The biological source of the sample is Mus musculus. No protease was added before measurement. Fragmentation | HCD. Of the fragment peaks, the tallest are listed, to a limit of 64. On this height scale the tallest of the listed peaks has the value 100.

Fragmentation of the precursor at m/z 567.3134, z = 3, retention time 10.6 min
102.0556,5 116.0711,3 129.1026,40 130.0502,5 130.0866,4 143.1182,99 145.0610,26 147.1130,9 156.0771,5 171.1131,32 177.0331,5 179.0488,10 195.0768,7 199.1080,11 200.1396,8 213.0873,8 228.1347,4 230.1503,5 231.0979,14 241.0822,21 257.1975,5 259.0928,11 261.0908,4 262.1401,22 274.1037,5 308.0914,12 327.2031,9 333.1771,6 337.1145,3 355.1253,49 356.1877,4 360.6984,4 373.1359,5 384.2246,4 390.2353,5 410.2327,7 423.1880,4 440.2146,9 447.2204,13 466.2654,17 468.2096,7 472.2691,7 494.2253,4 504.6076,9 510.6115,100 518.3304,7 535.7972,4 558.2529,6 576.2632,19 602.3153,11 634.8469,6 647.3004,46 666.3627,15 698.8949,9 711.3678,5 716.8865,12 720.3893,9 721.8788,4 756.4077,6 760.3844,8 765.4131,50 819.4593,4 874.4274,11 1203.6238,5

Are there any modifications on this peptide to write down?
No, none.

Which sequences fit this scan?
GLPTKGPTEVSDKKKD
Posterior probability: 99%

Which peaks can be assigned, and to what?
102.0556 [immonium E], 143.1182 [a2+], 171.1131 [b2+], 262.1401 [y2+], 327.2031 [internal PTK], 360.6984 [y6++], 384.2246 [internal PTKG], 390.2353 [y3+], 410.2327 [y7++], 510.6115 [y14+++], 518.3304 [y4+], 602.3153 [y11++], 666.3627 [y12++], 716.8865 [y13++], 720.3893 [y6+], 756.4077 [y14-H2O++], 765.4131 [y14++], 819.4593 [y7+], 1203.6238 [y11+]